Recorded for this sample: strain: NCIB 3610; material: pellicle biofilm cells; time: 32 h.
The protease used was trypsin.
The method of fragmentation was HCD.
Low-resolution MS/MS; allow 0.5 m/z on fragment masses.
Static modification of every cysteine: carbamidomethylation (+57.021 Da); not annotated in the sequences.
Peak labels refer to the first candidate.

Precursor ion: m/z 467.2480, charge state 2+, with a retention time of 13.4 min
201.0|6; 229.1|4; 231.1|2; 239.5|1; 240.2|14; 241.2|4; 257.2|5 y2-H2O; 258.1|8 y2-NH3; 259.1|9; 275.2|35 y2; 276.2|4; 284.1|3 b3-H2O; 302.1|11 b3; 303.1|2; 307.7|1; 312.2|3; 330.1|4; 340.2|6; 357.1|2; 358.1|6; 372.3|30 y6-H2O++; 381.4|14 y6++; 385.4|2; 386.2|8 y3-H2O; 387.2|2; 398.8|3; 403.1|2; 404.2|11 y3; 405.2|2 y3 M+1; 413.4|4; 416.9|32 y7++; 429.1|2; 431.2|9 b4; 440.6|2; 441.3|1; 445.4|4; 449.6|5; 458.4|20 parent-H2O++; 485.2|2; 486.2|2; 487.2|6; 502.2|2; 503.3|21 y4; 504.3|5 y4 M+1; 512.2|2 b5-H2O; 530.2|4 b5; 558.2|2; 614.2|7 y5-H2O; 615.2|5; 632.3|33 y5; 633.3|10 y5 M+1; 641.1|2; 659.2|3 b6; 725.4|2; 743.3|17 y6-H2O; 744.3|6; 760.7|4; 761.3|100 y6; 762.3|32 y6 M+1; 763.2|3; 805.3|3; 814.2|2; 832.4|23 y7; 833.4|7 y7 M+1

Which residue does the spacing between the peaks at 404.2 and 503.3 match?
The peaks are 99.1 apart, matching valine (V) with residue mass 99.1.

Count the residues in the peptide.
The peptide is 8 residues long.

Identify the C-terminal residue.
Residue: lysine (K).

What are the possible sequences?
1. TAEEVEKK, 99%

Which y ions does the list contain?
y2, y3, y4, y5, y6 and y7.

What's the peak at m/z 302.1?
Ion: b3. m/z: 302.1. Corresponds to the first 3 residues (TAE), charge 1+.

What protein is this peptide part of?
Foldase protein PrsA (prsA, P24327), residues 149 to 156.

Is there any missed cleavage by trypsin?
Missed cleavages: 1; C-terminal to K7.